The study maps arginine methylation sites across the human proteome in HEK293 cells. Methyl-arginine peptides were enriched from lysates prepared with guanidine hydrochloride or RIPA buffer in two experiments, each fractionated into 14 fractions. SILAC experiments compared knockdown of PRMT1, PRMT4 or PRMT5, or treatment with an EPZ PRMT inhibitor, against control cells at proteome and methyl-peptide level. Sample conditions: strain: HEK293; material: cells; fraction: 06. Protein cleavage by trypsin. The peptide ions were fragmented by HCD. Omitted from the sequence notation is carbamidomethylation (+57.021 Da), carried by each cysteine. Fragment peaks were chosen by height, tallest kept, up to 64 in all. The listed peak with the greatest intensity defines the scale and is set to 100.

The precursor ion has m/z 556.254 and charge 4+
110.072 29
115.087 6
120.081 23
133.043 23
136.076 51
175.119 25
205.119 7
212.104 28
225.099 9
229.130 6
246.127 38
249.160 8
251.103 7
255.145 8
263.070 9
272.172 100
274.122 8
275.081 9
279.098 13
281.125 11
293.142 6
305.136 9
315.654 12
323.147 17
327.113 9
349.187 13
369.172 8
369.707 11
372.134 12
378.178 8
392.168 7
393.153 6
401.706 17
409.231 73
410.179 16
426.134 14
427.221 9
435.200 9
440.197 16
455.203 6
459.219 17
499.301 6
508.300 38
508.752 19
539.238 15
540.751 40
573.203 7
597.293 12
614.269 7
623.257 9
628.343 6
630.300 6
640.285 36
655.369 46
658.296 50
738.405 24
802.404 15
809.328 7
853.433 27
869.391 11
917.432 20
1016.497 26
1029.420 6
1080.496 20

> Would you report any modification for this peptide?
Yes. Mods: oxidation on M13.

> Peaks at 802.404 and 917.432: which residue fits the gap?
For a gap of 115.028, the match is aspartate (D), with residue mass 115.027.

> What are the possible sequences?
1) ANHSFTPNCIYDM[Oxidation]FVHPR (prob. 0.99)

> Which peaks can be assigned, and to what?
272.172 = y2 | 409.231 = y3 | 136.076 = Y immonium | 658.296 = b6 | 655.369 = y5 | 540.751 = y8^2 | 508.300 = y4 | 246.127 = int CI-CO | 640.285 = b6-H2O | 110.072 = H immonium | 212.104 = int PN | 853.433 = y7-CH4SO | 1016.497 = y8-CH4SO | 175.119 = y1 | 738.405 = y6-CH4SO | 120.081 = F immonium | 133.043 = C(cam) immonium | 917.432 = y7 | 1080.496 = y8 | 508.752 = y8-CH4SO^2 | 323.147 = b3 | 459.219 = y7^2 | 401.706 = y6^2 | 410.179 = b4 | 539.238 = b5-H2O | 802.404 = y6 | 426.134 = int YDM[Oxidation] | 279.098 = int YD | 372.134 = int PNC | 597.293 = y9^2 | 369.707 = y6-CH4SO^2 | 869.391 = b8 | 263.070 = int DM[Oxidation] | 435.200 = b8^2 | 225.099 = int HS | 275.081 = int NC | 305.136 = b3-H2O | 427.221 = y7-CH4SO^2 | 369.172 = b7-H2O^2 | 378.178 = b7^2 | 274.122 = int CI | 255.145 = y2-NH3 | 392.168 = b4-H2O | 205.119 = y3^2 | 251.103 = int YD-CO | 573.203 = int YDM[Oxidation]F | 1029.420 = b9 | 393.153 = b4-NH3 | 630.300 = a6

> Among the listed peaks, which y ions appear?
y1, y2, y3, y4, y5, y6, y7, y8 and y9.

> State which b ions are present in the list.
b3, b4, b6, b7, b8 and b9.

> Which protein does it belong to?
Histone-lysine N-methyltransferase SETD7 (SETD7, Q8WTS6), residues 295 to 312.